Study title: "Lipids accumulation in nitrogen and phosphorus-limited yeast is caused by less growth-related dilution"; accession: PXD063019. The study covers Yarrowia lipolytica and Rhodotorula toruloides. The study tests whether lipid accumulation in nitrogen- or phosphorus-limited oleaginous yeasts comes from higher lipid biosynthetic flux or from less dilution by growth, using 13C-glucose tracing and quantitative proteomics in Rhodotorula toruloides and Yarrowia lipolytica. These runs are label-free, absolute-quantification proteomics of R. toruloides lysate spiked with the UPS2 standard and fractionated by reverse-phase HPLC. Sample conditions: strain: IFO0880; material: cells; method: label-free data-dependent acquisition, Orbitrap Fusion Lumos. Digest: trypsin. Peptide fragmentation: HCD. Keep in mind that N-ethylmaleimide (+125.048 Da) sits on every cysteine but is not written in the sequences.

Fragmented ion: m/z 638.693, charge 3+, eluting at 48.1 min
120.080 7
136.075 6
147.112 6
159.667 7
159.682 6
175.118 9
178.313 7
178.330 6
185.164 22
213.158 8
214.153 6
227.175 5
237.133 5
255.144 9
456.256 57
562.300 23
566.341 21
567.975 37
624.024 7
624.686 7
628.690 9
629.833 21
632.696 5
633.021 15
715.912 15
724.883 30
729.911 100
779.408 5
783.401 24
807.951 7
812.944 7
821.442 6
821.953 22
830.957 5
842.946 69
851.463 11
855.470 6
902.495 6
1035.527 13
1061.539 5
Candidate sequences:
- VIPRPGQLNRPTEPSPR [90%]
Chemical formula: C83H140N28O24 | Cleavages seen: 6 of 16 | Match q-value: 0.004 | Peptide ends: one end was not made by the enzyme | Stretches of unproven order: V1-I2, P3-R4, P5-R10, P11-E13, P14-S15
Ion assignments: 175.118 -> y1 | 185.164 -> a2 | 213.158 -> b2 | 255.144 -> y2-NH3 | 456.256 -> y4 | 566.341 -> b10^2+ | 567.975 -> y15^3+ | 632.696 -> p-H2O^3+ | 633.021 -> p-NH3^3+ | 724.883 -> y13^2+ | 729.911 -> b13^2+ | 783.401 -> y7 | 812.944 -> b15-H2O^2+ | 821.953 -> b15^2+ | 842.946 -> y15-NH3^2+ | 851.463 -> y15^2+ | 1035.527 -> y9-H2O